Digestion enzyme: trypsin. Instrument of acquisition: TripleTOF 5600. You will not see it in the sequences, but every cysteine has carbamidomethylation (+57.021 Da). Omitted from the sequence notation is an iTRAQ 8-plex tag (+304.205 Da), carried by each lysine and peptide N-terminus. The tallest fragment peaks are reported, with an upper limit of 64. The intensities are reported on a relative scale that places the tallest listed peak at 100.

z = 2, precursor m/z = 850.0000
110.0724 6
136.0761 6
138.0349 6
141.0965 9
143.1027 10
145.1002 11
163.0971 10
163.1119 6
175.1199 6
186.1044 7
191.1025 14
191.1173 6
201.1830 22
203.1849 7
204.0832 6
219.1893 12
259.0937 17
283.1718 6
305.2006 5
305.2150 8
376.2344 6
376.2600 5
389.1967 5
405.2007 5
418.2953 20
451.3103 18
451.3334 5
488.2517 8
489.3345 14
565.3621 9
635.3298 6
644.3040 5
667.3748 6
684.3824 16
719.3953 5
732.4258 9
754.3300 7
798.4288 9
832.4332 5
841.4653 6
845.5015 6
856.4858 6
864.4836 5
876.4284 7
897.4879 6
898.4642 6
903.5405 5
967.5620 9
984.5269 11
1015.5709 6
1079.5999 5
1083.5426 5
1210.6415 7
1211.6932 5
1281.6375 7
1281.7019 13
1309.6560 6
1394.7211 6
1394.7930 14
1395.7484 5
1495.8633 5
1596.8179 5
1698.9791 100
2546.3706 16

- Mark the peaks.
  175.1199	y1 +R
488.2517	y4 +GQQ
684.3824	y6 +PV
967.5620	y9 +IGL
1210.6415	y11 +NE
1281.7019	y12 +A
418.2953	b1 +I
489.3345	b2 +A
732.4258	b4 +NE
845.5015	b5 +I
1079.5999	y10-NH3
841.4653	precursor-NH3++
1698.9791	precursor
305.2150	intact tag

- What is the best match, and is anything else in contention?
  1. IANEIGLPVGQQR (confidence 0.99)